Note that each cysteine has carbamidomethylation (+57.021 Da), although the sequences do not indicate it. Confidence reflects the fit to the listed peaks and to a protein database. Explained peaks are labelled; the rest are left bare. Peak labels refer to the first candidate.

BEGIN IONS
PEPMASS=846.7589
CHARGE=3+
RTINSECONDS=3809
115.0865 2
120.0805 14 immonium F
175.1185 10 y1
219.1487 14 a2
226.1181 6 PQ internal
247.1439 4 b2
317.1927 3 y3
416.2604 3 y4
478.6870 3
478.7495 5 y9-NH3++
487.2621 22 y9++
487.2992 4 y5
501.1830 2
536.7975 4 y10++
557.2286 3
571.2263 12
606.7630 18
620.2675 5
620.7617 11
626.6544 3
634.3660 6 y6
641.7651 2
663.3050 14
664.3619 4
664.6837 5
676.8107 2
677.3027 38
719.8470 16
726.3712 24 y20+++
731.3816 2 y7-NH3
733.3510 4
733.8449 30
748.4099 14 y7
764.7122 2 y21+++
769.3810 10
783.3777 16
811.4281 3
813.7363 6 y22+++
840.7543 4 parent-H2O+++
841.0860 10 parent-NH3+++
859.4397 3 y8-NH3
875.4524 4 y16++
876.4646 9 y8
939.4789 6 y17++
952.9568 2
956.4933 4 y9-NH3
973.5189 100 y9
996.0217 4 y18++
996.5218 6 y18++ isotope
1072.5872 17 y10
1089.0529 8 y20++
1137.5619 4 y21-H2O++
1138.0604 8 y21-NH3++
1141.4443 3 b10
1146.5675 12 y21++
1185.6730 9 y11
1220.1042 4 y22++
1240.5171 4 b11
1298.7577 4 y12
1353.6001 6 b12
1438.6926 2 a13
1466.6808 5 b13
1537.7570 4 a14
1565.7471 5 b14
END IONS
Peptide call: VFDGELQEGQVLIVPQNFAVAAR with a calcium ion in place of two protons (+37.947 Da) (unlocalised)
Probability: 90%
From protein: Glycinin G3 (GY3, P11828) | Residues: 387-409 | Protein's organism: Glycine max | Observed mass: 2537.255 Da

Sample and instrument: The sample: organism: Glycine max; material: soybean protein isolate; extract: alkaline extraction, acid precipitation, soluble at pH 7.2, ultrafiltration 3 kDa. Protease: trypsin. Mass spectrometer: Orbitrap Exploris 480. Fragmentation method: HCD.